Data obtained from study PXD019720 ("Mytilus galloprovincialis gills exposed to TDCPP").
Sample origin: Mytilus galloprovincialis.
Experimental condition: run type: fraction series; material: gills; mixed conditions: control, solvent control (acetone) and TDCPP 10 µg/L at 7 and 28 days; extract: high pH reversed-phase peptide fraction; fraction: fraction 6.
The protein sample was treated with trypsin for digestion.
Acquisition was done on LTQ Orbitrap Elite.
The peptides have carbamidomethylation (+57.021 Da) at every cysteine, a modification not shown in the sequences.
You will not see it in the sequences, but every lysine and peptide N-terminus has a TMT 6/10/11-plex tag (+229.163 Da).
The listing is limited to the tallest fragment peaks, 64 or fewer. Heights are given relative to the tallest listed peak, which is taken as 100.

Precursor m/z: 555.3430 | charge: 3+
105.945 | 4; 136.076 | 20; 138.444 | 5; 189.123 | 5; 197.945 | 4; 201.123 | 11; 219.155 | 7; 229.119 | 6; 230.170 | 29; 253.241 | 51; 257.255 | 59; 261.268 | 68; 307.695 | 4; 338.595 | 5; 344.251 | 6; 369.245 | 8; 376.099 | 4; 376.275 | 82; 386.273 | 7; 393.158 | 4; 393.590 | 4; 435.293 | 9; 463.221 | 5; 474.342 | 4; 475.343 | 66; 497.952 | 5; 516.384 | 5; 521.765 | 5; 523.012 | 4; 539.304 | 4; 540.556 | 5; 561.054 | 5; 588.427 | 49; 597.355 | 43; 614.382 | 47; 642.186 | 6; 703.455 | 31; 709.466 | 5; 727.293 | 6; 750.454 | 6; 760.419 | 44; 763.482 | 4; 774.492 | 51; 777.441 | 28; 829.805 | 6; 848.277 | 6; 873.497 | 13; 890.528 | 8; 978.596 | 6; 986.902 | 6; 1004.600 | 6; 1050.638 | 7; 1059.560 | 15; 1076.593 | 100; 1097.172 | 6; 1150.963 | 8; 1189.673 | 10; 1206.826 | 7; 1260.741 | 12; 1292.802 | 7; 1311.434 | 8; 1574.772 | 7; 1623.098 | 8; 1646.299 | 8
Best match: RIDYIADLVK, very strong, 99%
Explained intensity: 63% | Bonds covered: 8 of 9 | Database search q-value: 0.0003 | Source protein: Prefoldin 6 subunit (AM593_07439, A0A3R5Q1M5) | Position in protein: 57-66 | Organism: Mytilus galloprovincialis | Measured neutral mass: 1663.007 Da | Order taken from the database: I2-D3
Ions assigned: 136.08 immonium Y; 201.12 int(ID-CO); 229.12 int(ID); 230.17 intact tag; 307.70 b3++; 376.28 y1; 386.27 b1; 463.22 int(DYIA); 475.34 y2; 588.43 y3; 597.36 b3-NH3; 614.38 b3; 703.46 y4; 760.42 b4-NH3; 774.49 y5; 777.44 b4; 873.50 b5-NH3; 890.53 b5; 1050.64 y7; 1059.56 b7-NH3; 1076.59 b7; 1189.67 b8; 1260.74 y9-H2O